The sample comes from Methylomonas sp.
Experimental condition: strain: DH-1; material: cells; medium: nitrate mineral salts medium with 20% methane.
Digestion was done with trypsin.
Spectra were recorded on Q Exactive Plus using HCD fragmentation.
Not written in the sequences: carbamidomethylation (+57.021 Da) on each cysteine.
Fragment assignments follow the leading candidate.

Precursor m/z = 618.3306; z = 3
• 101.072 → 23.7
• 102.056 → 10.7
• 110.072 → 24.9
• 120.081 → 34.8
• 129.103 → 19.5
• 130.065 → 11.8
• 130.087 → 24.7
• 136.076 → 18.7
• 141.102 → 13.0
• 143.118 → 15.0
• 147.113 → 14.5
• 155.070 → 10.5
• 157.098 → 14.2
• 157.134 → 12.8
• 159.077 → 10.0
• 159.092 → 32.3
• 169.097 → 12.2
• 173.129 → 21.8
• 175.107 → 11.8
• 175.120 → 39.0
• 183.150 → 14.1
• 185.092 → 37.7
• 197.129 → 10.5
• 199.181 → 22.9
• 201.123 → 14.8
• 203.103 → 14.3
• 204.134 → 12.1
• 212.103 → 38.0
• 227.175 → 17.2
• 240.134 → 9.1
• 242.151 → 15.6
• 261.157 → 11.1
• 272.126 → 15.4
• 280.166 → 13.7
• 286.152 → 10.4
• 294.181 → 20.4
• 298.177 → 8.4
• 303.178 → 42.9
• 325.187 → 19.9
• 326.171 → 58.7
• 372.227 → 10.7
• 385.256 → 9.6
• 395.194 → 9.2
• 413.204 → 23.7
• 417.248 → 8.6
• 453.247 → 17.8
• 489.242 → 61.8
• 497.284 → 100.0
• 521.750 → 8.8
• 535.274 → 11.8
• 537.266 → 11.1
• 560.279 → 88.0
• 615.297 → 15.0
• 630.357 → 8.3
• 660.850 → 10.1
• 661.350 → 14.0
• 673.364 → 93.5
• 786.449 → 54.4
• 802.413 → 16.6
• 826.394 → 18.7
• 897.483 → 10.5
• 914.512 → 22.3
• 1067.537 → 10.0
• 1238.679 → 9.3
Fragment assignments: immonium Q (101.072), immonium E (102.056), a2 (175.107), y1 (175.120), b2-H2O (185.092), b2 (203.103), LAG internal (242.151), b3-H2O (272.126), SPL-H2O internal (280.166), y2-NH3 (286.152), SPL internal (298.177), y2 (303.178), PNL internal (325.187), PLD internal (326.171), SPLD internal (413.204), PNLQ internal (453.247), y4 (489.242), PLDPN internal (537.266), y5 (560.279), b6 (615.297), y6 (673.364), y7 (786.449), b8 (826.394), y8-NH3 (897.483), y8 (914.512), b10 (1067.537), y11 (1238.679)
Candidates:
- TTSPLDPNLQILAGEQR, 99%
Molecular formula: C79H133N23O28
Monoisotopic mass: 1851.9690 Da
Error: +0.5 ppm
Bond coverage: 10 of 16
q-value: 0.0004
Observed mass: 1851.970 Da
Stretches of unproven order: S3-D6, P7-N8, G14-E15